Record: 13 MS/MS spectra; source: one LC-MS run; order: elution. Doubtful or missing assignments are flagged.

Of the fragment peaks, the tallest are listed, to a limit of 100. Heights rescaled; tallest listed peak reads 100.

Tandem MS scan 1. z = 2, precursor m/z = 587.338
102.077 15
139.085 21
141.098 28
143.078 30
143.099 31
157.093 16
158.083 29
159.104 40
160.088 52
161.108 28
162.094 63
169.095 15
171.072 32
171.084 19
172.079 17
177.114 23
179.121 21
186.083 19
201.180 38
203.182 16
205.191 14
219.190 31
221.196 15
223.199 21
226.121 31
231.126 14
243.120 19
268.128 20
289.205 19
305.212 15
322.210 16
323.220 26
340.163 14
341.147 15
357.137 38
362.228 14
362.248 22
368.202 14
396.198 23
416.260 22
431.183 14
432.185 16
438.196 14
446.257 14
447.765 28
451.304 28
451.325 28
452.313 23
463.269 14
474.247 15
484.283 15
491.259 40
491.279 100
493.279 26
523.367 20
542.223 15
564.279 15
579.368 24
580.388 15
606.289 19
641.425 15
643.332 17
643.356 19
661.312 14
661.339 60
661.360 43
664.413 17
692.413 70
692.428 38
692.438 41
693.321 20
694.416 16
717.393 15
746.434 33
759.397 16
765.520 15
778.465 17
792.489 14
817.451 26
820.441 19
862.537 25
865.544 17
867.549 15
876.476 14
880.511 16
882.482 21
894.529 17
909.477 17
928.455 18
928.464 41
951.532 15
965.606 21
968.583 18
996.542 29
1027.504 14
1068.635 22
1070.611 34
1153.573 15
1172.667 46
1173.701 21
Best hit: no reliable match

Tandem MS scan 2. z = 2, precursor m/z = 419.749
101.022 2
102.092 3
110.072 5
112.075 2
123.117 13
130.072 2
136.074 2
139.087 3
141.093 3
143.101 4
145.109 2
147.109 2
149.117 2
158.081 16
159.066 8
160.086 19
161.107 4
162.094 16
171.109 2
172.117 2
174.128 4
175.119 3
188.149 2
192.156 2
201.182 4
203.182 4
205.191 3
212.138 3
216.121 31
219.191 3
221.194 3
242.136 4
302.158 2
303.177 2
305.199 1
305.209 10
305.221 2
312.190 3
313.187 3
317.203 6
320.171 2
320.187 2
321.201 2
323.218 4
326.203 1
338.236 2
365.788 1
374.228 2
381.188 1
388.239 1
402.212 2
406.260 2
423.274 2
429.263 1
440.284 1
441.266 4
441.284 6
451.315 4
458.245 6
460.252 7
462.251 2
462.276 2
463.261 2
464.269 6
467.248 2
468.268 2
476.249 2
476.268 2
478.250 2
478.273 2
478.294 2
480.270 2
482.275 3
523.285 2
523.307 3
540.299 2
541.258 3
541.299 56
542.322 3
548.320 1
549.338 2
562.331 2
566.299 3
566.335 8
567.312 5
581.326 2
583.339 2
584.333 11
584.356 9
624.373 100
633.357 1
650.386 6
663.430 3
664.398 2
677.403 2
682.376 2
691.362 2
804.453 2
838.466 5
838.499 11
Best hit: unidentified

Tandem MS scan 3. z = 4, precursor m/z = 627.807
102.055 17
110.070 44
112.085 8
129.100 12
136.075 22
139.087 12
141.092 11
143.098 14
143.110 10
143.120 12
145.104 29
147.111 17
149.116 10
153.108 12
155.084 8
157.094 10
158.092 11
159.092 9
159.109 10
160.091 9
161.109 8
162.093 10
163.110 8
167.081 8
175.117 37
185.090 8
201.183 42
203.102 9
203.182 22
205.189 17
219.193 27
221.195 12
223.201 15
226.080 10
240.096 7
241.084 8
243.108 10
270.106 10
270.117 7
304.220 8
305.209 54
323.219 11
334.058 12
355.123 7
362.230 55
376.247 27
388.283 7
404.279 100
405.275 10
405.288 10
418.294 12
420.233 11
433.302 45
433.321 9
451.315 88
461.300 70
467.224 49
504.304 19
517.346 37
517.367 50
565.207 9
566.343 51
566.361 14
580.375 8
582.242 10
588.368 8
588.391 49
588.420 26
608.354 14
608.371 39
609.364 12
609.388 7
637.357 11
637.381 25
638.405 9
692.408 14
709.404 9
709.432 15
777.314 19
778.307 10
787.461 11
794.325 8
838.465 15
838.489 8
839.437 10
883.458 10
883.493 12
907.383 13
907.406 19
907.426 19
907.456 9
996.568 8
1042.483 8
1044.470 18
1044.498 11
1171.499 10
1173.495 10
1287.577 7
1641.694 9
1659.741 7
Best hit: not identified

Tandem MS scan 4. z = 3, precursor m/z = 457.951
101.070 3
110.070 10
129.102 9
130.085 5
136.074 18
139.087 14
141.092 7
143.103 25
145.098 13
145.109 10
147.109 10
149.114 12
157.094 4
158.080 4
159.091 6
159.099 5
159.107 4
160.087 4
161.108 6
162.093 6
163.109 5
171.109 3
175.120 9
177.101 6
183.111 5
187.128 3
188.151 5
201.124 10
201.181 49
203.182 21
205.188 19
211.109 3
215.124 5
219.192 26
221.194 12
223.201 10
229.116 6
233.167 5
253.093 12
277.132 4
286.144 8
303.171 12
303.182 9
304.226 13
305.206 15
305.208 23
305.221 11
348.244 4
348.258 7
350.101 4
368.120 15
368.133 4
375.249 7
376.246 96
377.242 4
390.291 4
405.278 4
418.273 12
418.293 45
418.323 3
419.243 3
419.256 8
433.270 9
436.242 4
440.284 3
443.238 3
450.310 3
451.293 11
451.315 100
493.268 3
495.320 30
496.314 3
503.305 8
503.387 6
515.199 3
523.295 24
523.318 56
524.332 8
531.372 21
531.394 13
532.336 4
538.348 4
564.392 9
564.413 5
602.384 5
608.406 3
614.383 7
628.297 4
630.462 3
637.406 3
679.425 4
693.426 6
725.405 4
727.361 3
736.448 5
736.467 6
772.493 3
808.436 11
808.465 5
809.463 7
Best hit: (itraq8)-AFIGDIK(itraq8)
Posterior probability: 85%
Other possibilities: none
Modifications: an iTRAQ 8-plex tag on the N-terminus and an iTRAQ 8-plex tag on K7
Protein's organism: Felis catus
What each peak is: a1 at 348.26, b1 at 376.25, y1 at 451.32, a2 at 495.32, b2 at 523.32, y2 at 564.39, a3 at 608.41, y3 at 679.43, b4 at 693.43, y4 at 736.45, b5 at 808.47

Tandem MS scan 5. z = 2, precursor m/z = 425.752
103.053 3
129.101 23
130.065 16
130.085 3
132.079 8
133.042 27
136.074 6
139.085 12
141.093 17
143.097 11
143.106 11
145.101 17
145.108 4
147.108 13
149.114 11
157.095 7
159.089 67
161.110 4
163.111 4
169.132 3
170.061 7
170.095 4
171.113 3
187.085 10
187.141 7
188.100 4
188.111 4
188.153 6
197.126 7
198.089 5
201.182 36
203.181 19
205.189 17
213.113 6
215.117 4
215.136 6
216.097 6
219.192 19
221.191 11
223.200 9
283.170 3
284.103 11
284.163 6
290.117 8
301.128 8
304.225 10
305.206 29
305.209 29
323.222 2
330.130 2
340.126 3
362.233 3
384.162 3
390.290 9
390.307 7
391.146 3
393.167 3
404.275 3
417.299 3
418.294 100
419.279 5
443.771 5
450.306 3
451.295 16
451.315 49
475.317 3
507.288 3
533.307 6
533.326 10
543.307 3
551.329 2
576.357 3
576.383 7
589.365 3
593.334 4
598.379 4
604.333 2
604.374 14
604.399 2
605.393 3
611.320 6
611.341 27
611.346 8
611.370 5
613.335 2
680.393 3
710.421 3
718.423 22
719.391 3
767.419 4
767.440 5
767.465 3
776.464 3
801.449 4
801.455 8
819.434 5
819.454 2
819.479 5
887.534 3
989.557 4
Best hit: no reliable match

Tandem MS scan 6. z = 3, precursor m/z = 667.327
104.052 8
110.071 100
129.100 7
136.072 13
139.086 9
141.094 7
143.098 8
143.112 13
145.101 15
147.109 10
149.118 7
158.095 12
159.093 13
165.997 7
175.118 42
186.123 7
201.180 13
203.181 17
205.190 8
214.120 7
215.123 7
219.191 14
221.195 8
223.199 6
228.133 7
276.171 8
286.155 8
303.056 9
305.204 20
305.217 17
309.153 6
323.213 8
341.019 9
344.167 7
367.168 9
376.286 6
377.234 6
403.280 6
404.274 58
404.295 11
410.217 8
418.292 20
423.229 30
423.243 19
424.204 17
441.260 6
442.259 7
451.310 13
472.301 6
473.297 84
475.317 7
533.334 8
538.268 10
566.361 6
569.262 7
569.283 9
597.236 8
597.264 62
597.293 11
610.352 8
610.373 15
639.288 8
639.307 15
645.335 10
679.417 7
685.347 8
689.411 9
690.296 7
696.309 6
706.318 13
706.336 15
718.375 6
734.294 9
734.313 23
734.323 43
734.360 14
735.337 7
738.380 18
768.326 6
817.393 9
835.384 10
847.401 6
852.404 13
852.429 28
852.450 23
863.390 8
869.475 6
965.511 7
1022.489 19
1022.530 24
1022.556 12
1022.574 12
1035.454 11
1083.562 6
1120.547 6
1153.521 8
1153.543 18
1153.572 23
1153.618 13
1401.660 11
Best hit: unidentified

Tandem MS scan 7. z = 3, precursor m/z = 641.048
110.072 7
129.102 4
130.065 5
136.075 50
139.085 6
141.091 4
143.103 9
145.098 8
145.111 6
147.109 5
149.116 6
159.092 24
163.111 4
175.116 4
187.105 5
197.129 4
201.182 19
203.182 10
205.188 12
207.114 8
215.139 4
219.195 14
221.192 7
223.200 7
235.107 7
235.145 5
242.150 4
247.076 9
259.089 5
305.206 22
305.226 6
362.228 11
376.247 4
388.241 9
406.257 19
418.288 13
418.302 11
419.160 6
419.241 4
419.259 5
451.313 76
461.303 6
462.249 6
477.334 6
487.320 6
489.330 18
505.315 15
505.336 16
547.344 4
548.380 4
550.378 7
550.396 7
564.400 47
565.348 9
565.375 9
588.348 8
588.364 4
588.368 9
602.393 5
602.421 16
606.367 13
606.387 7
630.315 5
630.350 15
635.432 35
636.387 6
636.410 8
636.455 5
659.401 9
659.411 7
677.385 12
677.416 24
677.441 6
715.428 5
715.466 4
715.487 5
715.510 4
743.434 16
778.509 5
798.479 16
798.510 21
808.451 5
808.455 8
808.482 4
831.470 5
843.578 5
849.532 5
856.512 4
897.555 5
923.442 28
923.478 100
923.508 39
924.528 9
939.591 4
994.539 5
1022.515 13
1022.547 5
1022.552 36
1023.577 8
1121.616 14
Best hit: no confident match

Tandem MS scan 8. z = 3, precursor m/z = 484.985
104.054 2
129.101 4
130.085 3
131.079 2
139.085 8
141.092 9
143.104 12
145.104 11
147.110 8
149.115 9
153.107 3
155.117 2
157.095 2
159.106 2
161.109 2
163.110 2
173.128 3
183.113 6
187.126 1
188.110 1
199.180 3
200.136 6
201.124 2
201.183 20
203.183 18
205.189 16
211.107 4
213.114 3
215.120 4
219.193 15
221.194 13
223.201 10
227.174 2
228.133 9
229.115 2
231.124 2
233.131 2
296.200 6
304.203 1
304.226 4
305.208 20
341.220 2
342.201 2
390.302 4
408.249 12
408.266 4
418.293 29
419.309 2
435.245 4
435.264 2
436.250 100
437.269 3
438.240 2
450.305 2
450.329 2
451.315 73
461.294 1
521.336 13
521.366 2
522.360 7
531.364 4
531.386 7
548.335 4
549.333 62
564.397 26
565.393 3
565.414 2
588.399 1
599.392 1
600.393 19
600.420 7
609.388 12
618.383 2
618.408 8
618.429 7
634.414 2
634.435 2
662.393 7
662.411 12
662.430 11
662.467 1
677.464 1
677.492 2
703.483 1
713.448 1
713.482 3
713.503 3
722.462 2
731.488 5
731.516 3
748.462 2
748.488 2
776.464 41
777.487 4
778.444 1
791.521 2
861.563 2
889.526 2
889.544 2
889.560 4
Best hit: (itraq8)-MILNLLK(itraq8)
Posterior probability: 80%
Other possibilities: none
What each peak is: immonium M at 104.05, IL-CO internal at 199.18, LN-CO internal at 200.14, IL internal at 227.17, LN internal at 228.13, tag ion at 305.21, a1 at 408.25, b1 at 436.25, y1 at 451.32, a2 at 521.34, b2 at 549.33, y2 at 564.40, a3 at 634.44, b3 at 662.43, y3 at 677.49, a4 at 748.46, b4 at 776.46, y4 at 791.52, b5 at 889.54

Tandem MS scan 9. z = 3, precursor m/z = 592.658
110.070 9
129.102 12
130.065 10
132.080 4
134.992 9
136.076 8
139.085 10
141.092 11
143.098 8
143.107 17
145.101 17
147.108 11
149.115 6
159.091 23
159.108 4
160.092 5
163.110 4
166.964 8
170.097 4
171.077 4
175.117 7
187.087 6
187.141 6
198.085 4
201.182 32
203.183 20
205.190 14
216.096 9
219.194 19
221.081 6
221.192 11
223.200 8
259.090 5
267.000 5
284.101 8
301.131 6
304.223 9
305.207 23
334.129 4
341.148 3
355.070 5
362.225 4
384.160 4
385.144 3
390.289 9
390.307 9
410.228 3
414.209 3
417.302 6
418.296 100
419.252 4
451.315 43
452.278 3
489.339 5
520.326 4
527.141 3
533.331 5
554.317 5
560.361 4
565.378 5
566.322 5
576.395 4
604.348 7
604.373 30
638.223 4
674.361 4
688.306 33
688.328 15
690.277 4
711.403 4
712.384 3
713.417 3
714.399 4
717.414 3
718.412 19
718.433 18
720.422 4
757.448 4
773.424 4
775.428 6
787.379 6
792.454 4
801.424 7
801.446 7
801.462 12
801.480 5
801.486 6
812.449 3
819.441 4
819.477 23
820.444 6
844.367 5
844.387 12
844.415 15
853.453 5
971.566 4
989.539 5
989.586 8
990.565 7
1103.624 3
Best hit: no peptide assigned

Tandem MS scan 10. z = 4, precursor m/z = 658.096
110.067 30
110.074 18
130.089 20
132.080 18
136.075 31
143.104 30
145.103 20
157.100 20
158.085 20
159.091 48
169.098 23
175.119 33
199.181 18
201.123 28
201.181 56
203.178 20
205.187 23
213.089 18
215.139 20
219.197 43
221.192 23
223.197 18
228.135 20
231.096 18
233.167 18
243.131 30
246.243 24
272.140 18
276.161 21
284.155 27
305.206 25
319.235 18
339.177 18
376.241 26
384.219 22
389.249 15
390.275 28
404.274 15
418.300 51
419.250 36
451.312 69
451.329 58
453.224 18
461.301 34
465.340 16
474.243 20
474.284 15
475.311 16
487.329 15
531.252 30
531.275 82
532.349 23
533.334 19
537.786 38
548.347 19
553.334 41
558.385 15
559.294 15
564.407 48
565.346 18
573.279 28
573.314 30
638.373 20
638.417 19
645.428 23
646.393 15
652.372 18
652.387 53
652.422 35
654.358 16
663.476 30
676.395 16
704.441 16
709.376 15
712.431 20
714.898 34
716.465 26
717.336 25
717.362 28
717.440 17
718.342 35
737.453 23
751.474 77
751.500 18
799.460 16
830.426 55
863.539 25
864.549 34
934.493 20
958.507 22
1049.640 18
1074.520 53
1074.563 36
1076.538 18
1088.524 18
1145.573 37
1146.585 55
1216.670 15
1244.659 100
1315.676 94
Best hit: (itraq8)-RPQSGEDAVALLEELWGPAMR
Posterior probability: 90%
Other possibilities: none
Modifications: an iTRAQ 8-plex tag on the N-terminus
Protein's organism: Felis catus
What each peak is: immonium W at 159.09, y1 at 175.12, y4 at 474.24, y5 at 531.28, b7++ at 537.79, b11++ at 714.90, y6 at 717.36, y7 at 830.43, b7 at 1074.56, y20-NH3++ at 1076.54, y9 at 1088.52, b8 at 1145.57, a9 at 1216.67, b9 at 1244.66, b10 at 1315.68

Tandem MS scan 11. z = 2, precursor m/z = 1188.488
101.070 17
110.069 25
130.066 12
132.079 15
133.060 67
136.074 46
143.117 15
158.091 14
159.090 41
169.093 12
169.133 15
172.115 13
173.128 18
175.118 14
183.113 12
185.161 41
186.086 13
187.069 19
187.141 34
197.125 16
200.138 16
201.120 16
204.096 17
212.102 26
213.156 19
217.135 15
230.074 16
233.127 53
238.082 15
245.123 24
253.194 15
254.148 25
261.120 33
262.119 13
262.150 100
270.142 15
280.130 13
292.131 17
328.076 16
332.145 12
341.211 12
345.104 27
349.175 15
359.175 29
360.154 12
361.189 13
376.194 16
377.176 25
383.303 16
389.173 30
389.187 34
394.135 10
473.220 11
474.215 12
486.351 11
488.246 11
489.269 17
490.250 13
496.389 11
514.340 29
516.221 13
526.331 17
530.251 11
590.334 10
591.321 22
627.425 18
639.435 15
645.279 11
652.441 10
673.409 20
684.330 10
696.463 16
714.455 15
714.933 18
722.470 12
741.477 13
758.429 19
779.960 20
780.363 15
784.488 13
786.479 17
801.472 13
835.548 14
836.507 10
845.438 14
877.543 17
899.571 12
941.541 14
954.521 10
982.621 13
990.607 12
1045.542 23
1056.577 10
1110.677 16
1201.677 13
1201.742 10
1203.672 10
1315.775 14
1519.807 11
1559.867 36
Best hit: no peptide assigned

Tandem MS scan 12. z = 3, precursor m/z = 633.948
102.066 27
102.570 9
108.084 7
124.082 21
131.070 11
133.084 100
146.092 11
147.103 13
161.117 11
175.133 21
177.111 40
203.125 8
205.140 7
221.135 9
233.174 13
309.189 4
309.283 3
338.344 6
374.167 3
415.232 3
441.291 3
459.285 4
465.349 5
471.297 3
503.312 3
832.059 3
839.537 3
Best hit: no confident match

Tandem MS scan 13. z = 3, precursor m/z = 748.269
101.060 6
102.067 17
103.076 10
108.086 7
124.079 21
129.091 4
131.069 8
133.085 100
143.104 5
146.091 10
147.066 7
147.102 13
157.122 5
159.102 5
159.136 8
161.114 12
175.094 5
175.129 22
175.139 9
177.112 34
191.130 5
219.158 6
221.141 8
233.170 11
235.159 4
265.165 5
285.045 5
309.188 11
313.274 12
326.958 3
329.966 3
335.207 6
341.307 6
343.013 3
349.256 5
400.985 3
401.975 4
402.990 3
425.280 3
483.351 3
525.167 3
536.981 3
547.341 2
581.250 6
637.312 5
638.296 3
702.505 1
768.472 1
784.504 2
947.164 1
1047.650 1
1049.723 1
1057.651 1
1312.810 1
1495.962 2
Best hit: unassigned

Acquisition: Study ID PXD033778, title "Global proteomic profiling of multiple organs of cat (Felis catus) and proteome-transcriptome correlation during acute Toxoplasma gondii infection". Taxonomy: Felis catus. Conditions of this sample: time: 7 days post-infection. Digestion: trypsin. Which instrument? TripleTOF 5600.